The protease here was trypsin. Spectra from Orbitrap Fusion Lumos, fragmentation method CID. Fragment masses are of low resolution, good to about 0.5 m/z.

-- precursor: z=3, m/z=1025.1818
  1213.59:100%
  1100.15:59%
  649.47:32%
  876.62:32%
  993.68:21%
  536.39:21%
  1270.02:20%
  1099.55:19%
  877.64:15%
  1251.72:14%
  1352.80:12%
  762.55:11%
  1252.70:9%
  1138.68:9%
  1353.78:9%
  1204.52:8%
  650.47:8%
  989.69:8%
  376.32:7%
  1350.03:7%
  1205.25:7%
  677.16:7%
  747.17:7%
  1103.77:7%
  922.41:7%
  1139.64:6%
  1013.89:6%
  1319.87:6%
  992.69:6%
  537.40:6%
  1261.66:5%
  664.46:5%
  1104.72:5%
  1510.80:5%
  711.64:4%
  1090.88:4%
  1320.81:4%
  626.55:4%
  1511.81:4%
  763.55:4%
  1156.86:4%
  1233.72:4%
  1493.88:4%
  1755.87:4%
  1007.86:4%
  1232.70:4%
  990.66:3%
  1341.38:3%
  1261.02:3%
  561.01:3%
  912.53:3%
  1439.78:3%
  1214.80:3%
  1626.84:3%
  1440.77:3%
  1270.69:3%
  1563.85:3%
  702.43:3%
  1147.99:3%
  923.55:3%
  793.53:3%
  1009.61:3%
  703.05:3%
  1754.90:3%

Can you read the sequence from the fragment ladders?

A precursor at m/z 1025.1818 with charge 3+ means a neutral mass of 3072.524 Da.

y series, reading in from the C-terminus, initial value water plus a proton (19.018):
y1 376.32: +357.30 = K(+229.16)
y2 536.39: +160.07 = C(+57.02)
y3 649.47: +113.08 = L/I
y4 762.55: +113.08 = L/I
y5 876.62: +114.07 = N
y6 989.69: +113.07 = L/I
y7 1103.77: +114.08 = N
y8 1232.70: +128.93 = E
y ion 1563.85: +331.15 = a gap, not read here
Between the last y ion and the whole peptide (MH+): 1509.68 = a gap, not read here

For the b series, read from the N-terminus and start from a proton (1.007):
b ion 664.46: +663.45 = a gap, not read here
b ion 793.53: +129.07 = E
b ion 922.41: +128.88 = E
b ion 1009.61: +87.20 = S
b ion 1138.68: +129.07 = E
b ion 1251.72: +113.04 = L/I
b ion 1352.80: +101.08 = T
b ion 1439.78: +86.98 = S
b ion 1510.80: +71.02 = A
b ion 1754.90: +244.10 = maybe D + E, or F + P, or L/I + M, or M(+15.99) + P; order not shown

Between the cleavages of b 1754.90 and y 1232.70, by the precursor mass: 86.94 = S

From these steps alone: <gap 663.45>EESELTSA<gap 244.10>SENLNLLC[Carbamidomethyl]K[TMT6plex]. Each L may be isoleucine.

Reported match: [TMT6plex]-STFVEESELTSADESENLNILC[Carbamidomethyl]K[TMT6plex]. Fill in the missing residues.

- [TMT6plex]-STFV: calculated 663.379, observed 663.45
- DE: calculated 244.070, observed 244.10
Total: 3072.521 Da calculated, 3072.524 Da from the precursor.

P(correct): 99%
Identified fragments: 376.32 -> y1; 536.39 -> y2; 649.47 -> y3; 762.55 -> y4; 876.62 -> y5; 989.69 -> y6; 1103.77 -> y7; 1232.70 -> y8; 1563.85 -> y11; 664.46 -> b4; 793.53 -> b5; 922.41 -> b6; 1009.61 -> b7; 1138.68 -> b8; 1251.72 -> b9; 1352.80 -> b10; 1439.78 -> b11; 1510.80 -> b12; 1754.90 -> b14; 1099.55 -> b18^2; 1156.86 -> b19^2; 1270.02 -> b21^2; 1233.72 -> b9-18; 1204.52 -> b20-18^2 or b20-17^2; 650.47 -> y3 isotope; 763.55 -> y4 isotope; 877.64 -> y5 isotope; 923.55 -> b6 isotope; 990.66 -> y6 isotope; 1104.72 -> y7 isotope; 1139.64 -> b8 isotope; 1252.70 -> b9 isotope; 1353.78 -> b10 isotope; 1440.77 -> b11 isotope; 1511.81 -> b12 isotope